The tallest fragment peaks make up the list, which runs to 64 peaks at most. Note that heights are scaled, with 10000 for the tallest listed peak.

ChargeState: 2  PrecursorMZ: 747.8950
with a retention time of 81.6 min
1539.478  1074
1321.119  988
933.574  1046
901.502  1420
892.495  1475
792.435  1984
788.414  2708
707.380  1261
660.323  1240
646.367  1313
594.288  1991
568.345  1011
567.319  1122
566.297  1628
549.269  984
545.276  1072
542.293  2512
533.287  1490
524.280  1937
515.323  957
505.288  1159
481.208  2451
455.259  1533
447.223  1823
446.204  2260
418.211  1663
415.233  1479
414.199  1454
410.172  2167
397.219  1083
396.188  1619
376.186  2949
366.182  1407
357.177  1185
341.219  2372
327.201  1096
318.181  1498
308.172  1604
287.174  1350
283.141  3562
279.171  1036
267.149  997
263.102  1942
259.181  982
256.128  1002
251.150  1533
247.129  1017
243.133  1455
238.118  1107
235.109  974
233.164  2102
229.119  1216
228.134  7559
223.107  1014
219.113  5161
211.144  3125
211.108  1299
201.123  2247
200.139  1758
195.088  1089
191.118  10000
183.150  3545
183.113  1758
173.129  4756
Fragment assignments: 191.12 is a2 | 219.11 is b2 | 229.12 is y2-18 | 238.12 is int. GPT-18 | 247.13 is y2 | 256.13 is int. GPT | 357.18 is int. PTAS | 366.18 is b3 | 376.19 is int. FDL | 410.17 is int. FFD | 481.21 is b4 | 566.30 is a5 | 594.29 is b5 | 660.32 is y7 | 707.38 is b6 | 788.41 is y8 | 892.50 is b8 | 901.50 is y9
Peptide matches:
#1 AFFDLLKGPTASID (prob. 99%)
Theoretical neutral mass: 1493.7766 Da | Protein match: Mitochondrial outer membrane protein porin (MMYC01_203159, A0A175VWW7) | Position in protein: 126-139 | Organism: Madurella mycetomatis | Cleavage: one end was not made by the enzyme | Order not shown by the fragments: A1-F2, P9-S12, I13-D14

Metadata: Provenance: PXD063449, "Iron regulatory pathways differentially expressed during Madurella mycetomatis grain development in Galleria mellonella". Taxon: Madurella mycetomatis. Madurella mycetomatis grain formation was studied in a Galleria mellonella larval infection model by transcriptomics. Sample conditions: strain: MM55; material: mycelia; treatment: iron limitation; time: 7 days; medium: iron-deplete yeast nitrogen base with glucose and glutamine, pH 6.5; extract: SDS lysate, FASP tryptic digest. Cleavage enzyme: trypsin. Peptides were fragmented with HCD and the spectra were recorded on Q Exactive.